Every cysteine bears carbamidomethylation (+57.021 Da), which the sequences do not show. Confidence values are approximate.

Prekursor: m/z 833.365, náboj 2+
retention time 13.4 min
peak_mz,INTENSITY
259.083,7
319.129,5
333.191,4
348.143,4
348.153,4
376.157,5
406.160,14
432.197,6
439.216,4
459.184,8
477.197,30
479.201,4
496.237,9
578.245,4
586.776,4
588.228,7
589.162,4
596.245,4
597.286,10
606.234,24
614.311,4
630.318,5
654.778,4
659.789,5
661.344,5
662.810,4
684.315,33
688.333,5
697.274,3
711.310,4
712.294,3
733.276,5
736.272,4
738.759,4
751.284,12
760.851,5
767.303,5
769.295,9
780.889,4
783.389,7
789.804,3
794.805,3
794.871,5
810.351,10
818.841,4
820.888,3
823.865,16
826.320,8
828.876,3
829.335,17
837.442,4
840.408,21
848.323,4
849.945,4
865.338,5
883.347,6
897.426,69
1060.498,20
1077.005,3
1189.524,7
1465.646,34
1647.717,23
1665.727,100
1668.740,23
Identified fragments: 439.216 -> y3, 496.237 -> y4, 597.286 -> y5, 684.315 -> y6, 783.389 -> y7, 840.408 -> y8, 897.426 -> y9, 1060.498 -> y10, 1189.524 -> y11, 659.789 -> y12^2, 1465.646 -> y13, 348.153 -> b3, 477.197 -> b4, 606.234 -> b5, 769.295 -> b6, 826.320 -> b7, 883.347 -> b8, 479.201 -> y4-NH3, 459.184 -> b4-H2O, 588.228 -> b5-H2O, 751.284 -> b6-H2O, 865.338 -> b8-H2O, 578.245 -> a5, 1665.727 -> parent, 406.160 -> internal FEE
Candidates, best first:
1. EAFEEYGGVSTGYEK (confidence 99%)
Modifications: none; Elemental formula: C74H104N16O28; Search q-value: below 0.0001; Species: Saccharomyces cerevisiae; Observed mass: 1664.715 Da; Residues the ladder does not order: E1-A2, Y13-K15

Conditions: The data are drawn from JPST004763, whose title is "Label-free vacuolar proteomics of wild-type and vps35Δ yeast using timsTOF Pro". The sample under study is from Saccharomyces cerevisiae. The sample: strain: BY4741; material: isolated vacuoles; genotype: vps35 deletion; time: stationary phase. Proteolytic enzyme: trypsin. Note that the instrument was timsTOF Pro.